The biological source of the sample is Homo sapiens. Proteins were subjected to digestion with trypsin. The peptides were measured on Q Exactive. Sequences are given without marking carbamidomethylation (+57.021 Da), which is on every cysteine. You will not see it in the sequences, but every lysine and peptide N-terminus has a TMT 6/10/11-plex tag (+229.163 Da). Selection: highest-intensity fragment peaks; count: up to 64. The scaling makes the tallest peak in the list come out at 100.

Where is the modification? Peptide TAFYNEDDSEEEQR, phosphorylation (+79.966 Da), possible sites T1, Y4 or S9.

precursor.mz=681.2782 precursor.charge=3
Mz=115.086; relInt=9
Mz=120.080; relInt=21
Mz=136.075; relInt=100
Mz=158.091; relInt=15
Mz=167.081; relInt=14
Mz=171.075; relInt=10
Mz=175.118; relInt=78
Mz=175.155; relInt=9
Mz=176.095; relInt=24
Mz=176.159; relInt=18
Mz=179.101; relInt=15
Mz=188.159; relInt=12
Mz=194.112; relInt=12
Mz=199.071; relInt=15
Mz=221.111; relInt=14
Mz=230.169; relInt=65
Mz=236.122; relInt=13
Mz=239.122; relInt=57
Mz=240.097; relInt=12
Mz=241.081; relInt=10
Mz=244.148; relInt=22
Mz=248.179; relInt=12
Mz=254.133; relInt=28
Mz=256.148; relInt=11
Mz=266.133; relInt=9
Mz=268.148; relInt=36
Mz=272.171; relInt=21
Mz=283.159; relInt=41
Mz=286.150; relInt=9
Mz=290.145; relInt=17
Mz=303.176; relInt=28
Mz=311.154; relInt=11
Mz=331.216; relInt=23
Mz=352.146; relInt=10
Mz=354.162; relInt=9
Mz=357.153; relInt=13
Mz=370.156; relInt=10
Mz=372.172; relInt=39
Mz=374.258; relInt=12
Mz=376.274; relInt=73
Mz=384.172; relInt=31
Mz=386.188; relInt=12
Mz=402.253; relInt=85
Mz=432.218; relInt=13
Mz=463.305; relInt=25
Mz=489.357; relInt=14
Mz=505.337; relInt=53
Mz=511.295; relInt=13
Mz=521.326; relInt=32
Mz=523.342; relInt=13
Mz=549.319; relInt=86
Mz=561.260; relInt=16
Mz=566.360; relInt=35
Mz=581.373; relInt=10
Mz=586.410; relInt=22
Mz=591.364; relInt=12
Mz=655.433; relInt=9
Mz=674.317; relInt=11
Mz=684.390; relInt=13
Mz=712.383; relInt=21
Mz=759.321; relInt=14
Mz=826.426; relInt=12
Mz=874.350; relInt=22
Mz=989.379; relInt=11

The site of modification is S9; the peptide is TAFYNEDDS[+79.9663]EEEQR. The ion evidence from b4 at 712.383 and b5 at 826.426 matches a modified S9 and not a modification on Y4. What is seen for b1 at 331.216, b2 at 402.253 and b3 at 549.319 fits S9 and does not fit T1.

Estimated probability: 0.99
Assigned peaks: 136.075: Imm-Y, 549.319: b3, 402.253: b2, 175.118: y1, 230.169: tag ion, 521.326: a3, 303.176: y2, 331.216: b1, 874.350: y7-98, 120.080: Imm-F, 712.383: b4, 561.260: y4, 158.091: y1-17, 759.321: y6-98, 684.390: a4, 432.218: y3, 374.258: a2, 826.426: b5, 989.379: y8-98, 286.150: y2-17